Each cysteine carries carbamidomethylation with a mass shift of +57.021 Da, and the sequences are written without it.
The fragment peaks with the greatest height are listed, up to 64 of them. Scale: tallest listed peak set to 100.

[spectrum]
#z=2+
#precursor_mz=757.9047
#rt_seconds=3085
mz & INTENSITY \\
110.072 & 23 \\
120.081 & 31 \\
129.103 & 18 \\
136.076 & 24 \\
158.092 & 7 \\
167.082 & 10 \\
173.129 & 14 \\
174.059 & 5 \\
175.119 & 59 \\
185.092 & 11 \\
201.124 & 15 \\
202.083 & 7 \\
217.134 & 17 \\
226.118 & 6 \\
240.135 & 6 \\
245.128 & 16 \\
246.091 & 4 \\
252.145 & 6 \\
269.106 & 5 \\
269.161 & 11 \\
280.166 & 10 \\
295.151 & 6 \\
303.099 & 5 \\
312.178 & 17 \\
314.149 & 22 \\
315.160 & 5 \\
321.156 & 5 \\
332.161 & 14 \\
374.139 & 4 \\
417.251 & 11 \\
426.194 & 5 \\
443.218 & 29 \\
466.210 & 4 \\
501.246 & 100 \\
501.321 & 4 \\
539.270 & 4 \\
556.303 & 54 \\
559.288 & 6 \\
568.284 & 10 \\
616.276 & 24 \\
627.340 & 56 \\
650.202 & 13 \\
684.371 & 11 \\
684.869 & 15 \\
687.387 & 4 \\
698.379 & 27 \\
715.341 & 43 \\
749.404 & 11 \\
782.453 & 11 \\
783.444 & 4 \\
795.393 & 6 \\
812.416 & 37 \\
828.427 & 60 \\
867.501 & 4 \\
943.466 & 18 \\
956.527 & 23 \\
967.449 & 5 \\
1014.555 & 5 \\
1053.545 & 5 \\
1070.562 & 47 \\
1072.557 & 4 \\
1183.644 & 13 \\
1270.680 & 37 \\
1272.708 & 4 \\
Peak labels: y(1)+ +R at 175.119 | y(3)+ +YY at 501.246 | y(4)+ +D at 616.276 | y(5)+ +V at 715.341 | y(6)+ +L at 828.427 | y(7)+ +K at 956.527 | y(8)+ +N at 1070.562 | y(9)+ +L at 1183.644 | y(10)+ +S at 1270.680 | y(11)++ +P at 684.371 | b(2)+ +FP at 245.128 | b(3)+ +S at 332.161 | b(5)+ +LN at 559.288 | b(6)+ +K at 687.387 | b(9)+ +LVD at 1014.555 | y(1)-NH3+ at 158.092 | y(2)-NH3+ at 321.156 | y(8)-NH3+ at 1053.545 | b(3)-H2O+ at 314.149 | b(7)-H2O+ at 782.453 | b(7)-NH3+ at 783.444 | a(2)+ at 217.134 | PS-H2O internal at 167.082 | SL-CO internal at 173.129 | PS internal at 185.092 | SL internal at 201.124 | F immonium at 120.081 | Y immonium at 136.076 | y(11)++ isotope at 684.869
Sequence: FPSLNKLVDYYR - 0.99
Molecular formula: C72H107N17O19
Mass error: +1.3 ppm
Cleavages seen: 10 of 11
Protein: GRB2-related adapter protein 2 (GRAP2, O75791)
Protein's organism: Homo sapiens
Residues whose order the peaks leave open: none

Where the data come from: Taxonomy: Homo sapiens. The proteins had been digested by trypsin. Fragmentation used: HCD.